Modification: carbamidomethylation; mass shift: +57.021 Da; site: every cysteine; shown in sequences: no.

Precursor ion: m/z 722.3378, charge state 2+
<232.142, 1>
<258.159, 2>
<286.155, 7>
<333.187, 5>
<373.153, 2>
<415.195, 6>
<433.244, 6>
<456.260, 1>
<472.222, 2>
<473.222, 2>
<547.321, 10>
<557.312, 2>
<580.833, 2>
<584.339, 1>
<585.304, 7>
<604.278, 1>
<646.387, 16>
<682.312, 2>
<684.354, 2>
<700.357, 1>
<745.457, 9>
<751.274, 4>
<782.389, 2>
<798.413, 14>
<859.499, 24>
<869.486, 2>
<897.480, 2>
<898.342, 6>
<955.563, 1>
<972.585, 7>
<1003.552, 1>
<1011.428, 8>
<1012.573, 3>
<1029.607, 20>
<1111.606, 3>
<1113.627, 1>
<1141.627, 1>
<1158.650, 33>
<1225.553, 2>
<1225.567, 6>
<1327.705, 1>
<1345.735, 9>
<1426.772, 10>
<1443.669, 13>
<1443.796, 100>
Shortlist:
1) AFK(+86.04)LFDDDDSGK: low, 40%
Interpreted peaks: 433.244 [b3], 604.278 [y10-H2O²⁺], 751.274 [y7], 898.342 [y8], 1011.428 [y9], 1225.553 [y10], 1443.669 [prec]

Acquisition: Origin (species): Mus musculus. The sample: material: kidney. Digestion was done with trypsin. Instrument | timsTOF Pro. Note that fragments of known charge are reported as if singly charged.